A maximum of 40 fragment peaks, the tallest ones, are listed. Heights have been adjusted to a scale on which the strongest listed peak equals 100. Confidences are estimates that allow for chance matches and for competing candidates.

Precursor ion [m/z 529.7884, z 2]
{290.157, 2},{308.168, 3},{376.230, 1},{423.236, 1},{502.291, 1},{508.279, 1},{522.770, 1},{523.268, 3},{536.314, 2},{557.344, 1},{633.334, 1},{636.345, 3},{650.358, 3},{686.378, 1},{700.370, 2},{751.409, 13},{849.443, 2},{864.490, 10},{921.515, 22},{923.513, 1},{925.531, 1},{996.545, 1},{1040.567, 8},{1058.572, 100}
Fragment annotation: [(290.157, "b_3-H2O"), (308.168, "b_3"), (423.236, "y_3"), (523.268, "b_5"), (536.314, "y_4"), (633.334, "y_5-NH3"), (636.345, "b_6"), (650.358, "y_5"), (751.409, "y_6"), (864.490, "y_7"), (921.515, "y_8"), (1058.572, "p")]
Match: HGITNLFTR (very strong)
Modifications: none; Molecular formula: C47H75N15O13; Mass error: -4.4 ppm; Matched intensity: 88%; Bonds covered: 6 of 8; Stretches of unproven order: F7-R9

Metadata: Sample source (organism): Caulobacter vibrioides NA1000. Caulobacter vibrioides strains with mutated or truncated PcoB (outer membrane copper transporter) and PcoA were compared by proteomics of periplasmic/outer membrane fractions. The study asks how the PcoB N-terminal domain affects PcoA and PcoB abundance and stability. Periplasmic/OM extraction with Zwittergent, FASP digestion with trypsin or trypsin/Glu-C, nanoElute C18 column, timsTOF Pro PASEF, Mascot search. The sample: strain: NA1000; medium: PYE. Cleavage enzyme: trypsin. Mass spectrometer used: timsTOF Pro.